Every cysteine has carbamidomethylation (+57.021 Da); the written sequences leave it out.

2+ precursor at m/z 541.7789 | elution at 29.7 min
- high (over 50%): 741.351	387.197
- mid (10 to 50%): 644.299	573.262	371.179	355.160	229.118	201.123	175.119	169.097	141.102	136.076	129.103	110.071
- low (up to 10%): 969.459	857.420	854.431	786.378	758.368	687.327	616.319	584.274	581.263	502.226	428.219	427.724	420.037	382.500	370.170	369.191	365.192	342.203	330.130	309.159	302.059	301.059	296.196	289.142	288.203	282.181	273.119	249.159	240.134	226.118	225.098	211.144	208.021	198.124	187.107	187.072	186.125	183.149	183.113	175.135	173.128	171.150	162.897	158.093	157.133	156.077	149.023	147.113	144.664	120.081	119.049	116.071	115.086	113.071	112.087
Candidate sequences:
* IDLPAADPDR, probability 0.99
Mods: none
Elemental formula: C46H75N13O17
Mass error: +2.6 ppm
Intensity explained: 74%
Backbone bonds with an ion: 8 of 9
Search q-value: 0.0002
Measured neutral mass: 1081.543 Da
Stretches of unproven order: P8-D9
Matched peaks:
ion	m/z
R-NH3 immonium	112.09
PA-CO internal	141.10
y1-NH3	158.09
PA internal	169.10
y1	175.12
LP-CO internal	183.15
AD internal	187.07
a2	201.12
LP internal	211.14
b2	229.12
PAA internal	240.13
y2-NH3	273.12
LPA internal	282.18
b3	342.20
PAAD internal	355.16
y3-H2O	369.19
y3-NH3	370.17
y7²⁺	371.18
y3	387.20
y8²⁺	427.72
y4	502.23
y5	573.26
y6	644.30
y7	741.35
y8	854.43
y9	969.46

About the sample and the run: Protease used: trypsin. Fragmentation: HCD; instrument: Q Exactive.